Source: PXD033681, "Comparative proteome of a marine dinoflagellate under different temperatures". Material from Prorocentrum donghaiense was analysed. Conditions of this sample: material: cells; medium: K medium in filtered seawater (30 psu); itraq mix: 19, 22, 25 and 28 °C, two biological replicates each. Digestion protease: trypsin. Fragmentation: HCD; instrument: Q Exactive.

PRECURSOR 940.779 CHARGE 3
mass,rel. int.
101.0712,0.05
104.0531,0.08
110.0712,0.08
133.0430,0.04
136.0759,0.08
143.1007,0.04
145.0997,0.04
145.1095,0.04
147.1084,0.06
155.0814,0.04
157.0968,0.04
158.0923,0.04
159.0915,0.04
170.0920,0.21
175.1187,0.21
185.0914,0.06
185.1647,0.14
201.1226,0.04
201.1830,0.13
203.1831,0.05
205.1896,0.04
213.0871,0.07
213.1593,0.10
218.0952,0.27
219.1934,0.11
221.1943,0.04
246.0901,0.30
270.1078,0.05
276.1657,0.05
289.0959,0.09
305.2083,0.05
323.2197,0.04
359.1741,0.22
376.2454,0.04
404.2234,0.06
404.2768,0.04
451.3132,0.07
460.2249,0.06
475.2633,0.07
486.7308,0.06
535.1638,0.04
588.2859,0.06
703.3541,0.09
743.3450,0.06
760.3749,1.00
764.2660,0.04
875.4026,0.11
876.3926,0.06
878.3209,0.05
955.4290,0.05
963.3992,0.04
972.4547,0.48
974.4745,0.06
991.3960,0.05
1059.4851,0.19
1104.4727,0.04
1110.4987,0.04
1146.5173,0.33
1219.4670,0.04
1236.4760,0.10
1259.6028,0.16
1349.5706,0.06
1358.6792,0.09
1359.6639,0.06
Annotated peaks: 101.07 is Q immonium, 104.05 is M immonium, 133.04 is C(cam) immonium, 155.08 is int GP, 157.10 is int SP-CO, 158.09 is y1-NH3, 175.12 is y1, 185.09 is int SP, 185.16 is int LV-CO, 201.12 is int IS, 213.09 is int PD, 213.16 is int LV, 218.10 is a2, 246.09 is b2, 270.11 is int PDG, 276.17 is y2, 289.10 is int C[Carbamidomethyl]Q, 359.17 is b3, 404.22 is y3, 460.22 is b4, 475.26 is y4, 486.73 is y9(2+), 535.16 is int C[Carbamidomethyl]QMD, 588.29 is b6, 703.35 is y6, 743.35 is y7-NH3, 760.37 is y7, 875.40 is y8, 955.43 is y9-NH3, 972.45 is y9, 1059.49 is y10, 1146.52 is y11, 1236.48 is b12, 1259.60 is y12, 1349.57 is b13, 1358.68 is y13
Putative peptide: NMITGAC[Carbamidomethyl]QMDGGILVISSPDGPMAQTR
Conf.: 99%
Molecular formula: C115H194N34O40S4
Residues whose order the peaks leave open: N1-M2, G5-A6, C7-G12, P22-M23